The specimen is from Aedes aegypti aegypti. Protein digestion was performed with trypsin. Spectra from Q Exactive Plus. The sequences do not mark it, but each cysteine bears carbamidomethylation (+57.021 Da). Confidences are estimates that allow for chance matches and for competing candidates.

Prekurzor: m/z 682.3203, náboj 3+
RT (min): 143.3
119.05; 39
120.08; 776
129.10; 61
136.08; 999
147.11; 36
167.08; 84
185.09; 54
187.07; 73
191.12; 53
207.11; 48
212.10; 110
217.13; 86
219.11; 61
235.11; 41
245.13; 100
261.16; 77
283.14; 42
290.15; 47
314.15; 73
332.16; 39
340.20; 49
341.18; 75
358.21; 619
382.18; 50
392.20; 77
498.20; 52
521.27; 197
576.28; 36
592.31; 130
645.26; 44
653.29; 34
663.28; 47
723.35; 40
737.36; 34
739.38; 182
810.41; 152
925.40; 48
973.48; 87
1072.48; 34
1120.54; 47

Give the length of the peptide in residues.
17 residues in total.

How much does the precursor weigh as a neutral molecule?
Neutral mass = 3 × (m/z − 1.00728) = 2043.939 Da.

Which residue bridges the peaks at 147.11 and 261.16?
The gap is 114.05, which matches asparagine (N), residue mass 114.04.

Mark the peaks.
- 147.11: y(1)+
- 261.16: y(2)+
- 358.21: y(3)+
- 521.27: y(4)+
- 592.31: y(5)+
- 739.38: y(6)+
- 810.41: y(7)+
- 973.48: y(8)+
- 1120.54: y(9)+
- 187.07: b(2)+
- 925.40: b(8)+
- 1072.48: b(9)+
- 129.10: y(1)-H2O+
- 340.20: y(3)-H2O+
- 341.18: y(3)-NH3+
- 663.28: b(6)-H2O+
- 167.08: int PS-H2O
- 185.09: int PS
- 191.12: int AF-CO
- 207.11: int SF-CO
- 212.10: int PN
- 217.13: int FP-CO
- 219.11: int AF
- 235.11: int SF
- 245.13: int FP
- 290.15: int AFA
- 314.15: int PSF-H2O
- 332.16: int PSF
- 382.18: int FYA
- 392.20: int FPF
- 576.28: int PSFPF
- 723.35: int PSFPFF
- 120.08: F immonium
- 136.08: Y immonium

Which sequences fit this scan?
EGYPSFPFFYAFAYPNK
Estimated probability: 99%

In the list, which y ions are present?
y1, y2, y3, y4, y5, y6, y7, y8 and y9.

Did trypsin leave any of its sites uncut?
Missed sites: 0.